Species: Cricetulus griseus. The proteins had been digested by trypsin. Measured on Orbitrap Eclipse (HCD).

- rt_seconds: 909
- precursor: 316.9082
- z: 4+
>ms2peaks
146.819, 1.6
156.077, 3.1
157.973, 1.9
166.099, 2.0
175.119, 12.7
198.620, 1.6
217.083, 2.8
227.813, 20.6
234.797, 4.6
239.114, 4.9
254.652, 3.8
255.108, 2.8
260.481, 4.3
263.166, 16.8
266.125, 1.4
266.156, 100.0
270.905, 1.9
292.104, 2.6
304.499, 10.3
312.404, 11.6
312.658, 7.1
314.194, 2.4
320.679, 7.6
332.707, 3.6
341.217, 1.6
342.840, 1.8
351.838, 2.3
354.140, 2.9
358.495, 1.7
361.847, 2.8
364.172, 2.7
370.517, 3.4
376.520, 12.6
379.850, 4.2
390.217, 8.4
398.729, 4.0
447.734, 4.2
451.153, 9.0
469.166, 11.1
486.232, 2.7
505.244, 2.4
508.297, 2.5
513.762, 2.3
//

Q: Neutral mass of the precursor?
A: (m/z − 1.00728) × 4 = 1263.604 Da.

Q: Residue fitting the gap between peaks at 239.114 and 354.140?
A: The spacing comes out at 115.026. That corresponds to aspartate (D), residue mass 115.027.

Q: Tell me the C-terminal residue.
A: Arginine, symbol R.

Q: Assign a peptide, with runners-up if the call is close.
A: {"HTDDDRPPRR": 0.99}

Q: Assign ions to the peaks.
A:
y_6 3+	266.156
y_5 3+	227.813
y_4 2+	263.166
y_1	175.119
y_9 3+	376.520
prec-H2O 4+	312.404
b_4	469.166
y_7 3+	304.499
b_4-H2O	451.153
y_6-NH3 2+	390.217
prec-H2O 4+ M+1	312.658
b_2	239.114
y_7-NH3 2+	447.734
y_6 2+	398.729
y_4-NH3 2+	254.652
y_5-NH3 2+	332.707
b_3	354.140
internal-TD	217.083
b_9 3+	364.172
y_4-NH3	508.297
y_2-NH3	314.194
y_8-NH3 2+	505.244
y_8 2+	513.762
y_8 3+	342.840
y_5 2+	341.217

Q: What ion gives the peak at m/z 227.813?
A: m/z 227.813 is y_5 3+: the last 5 residues (RPPRR), charge 3+.

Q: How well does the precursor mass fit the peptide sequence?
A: The calculated value is m/z 316.9090, and the resulting error is -2.5 ppm.